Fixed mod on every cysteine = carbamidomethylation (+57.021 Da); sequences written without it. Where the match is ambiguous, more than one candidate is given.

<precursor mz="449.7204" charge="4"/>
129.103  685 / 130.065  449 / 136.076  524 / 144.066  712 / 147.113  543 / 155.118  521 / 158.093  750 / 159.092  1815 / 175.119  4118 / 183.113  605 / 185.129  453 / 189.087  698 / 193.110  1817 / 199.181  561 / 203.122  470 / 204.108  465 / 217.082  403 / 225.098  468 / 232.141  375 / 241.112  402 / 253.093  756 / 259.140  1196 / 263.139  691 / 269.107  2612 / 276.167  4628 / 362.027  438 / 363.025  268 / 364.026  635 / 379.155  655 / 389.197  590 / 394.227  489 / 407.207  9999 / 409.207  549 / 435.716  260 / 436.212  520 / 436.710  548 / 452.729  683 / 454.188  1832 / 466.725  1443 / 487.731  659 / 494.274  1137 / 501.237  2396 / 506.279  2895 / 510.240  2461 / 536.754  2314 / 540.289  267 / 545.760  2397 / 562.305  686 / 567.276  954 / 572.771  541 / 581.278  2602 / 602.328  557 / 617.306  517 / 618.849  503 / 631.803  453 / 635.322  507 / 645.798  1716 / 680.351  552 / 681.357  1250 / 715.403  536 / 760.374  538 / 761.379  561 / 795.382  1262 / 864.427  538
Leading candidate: HMQGLLDHSAAEVMTR (prob. 99%)
Modified residues: none
Formula: C74H122N24O24S2
Monoisotopic mass: 1794.8505 Da
Mass error: +1.1 ppm
Matched intensity: 66%
Bonds covered: 13 of 15
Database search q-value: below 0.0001
Source protein: KpsF/GutQ family protein (Pden_2608, A1B5A1)
Stretches of unproven order: H1-M2, Q3-G4
Annotation:
- y1-NH3, 158.093
- y1, 175.119
- y3++, 204.108
- int. HS, 225.098
- a2, 241.112
- int. DH, 253.093
- y2-NH3, 259.140
- b2, 269.107
- y2, 276.167
- b3-H2O, 379.155
- y7++, 389.197
- y3, 407.207
- b4, 454.188
- b8++, 466.725
- y4, 506.279
- b9++, 510.240
- b10-H2O++, 536.754
- b10++, 545.760
- b5, 567.276
- b11++, 581.278
- y5-H2O, 617.306
- y5, 635.322
- b12++, 645.798
- b6, 680.351
- y7-NH3, 760.374
- b7, 795.382
- y8, 864.427

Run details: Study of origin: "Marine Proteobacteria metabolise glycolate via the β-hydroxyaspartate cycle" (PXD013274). Taxonomy: Paracoccus denitrificans PD1222. Digested with trypsin. The mass spectrometer used for acquisition was Q Exactive.